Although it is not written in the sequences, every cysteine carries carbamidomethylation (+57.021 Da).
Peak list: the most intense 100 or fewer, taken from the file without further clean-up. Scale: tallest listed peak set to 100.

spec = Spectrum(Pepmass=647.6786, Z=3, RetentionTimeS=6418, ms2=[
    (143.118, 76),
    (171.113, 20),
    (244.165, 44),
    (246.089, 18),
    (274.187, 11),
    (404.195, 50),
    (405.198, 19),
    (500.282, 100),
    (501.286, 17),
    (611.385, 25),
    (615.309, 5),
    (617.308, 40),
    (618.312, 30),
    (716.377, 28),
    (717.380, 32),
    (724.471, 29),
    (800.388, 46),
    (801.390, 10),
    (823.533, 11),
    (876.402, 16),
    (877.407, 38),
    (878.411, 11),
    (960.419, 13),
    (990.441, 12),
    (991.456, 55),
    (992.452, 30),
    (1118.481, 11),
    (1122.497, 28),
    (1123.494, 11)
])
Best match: GVNKVILVGTCGQDPEVR
Confidence: fairly confident
Alternatives: none
Theoretical neutral mass: 1940.0149 Da
Intensity explained: 33%
Cleavages seen: 8 of 17
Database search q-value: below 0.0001
Stretches of unproven order: G1-I6, G9-T10, G12-Q13, P15-E16, V17-R18
Peak annotations:
274.19,y2
500.28,y4
501.29,y4 isotope
611.39,b6
615.31,y5
724.47,b7
800.39,y7
801.39,y7 isotope
823.53,b8
960.42,y8
1118.48,y10
Probably mixed in: GIMNCVNVCPK [z=2] - b2 171.11, y2 244.17, y3 404.20, y5 617.31, y6 716.38, y7 876.40, y8 990.44

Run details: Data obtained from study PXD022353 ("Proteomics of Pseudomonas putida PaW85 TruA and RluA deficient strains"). The sample derives from Pseudomonas putida KT2440. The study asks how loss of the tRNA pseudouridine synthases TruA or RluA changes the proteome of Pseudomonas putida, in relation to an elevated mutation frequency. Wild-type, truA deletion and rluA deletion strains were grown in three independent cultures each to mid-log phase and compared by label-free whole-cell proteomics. Cleaved with trypsin. The peptides were measured on LTQ Orbitrap XL.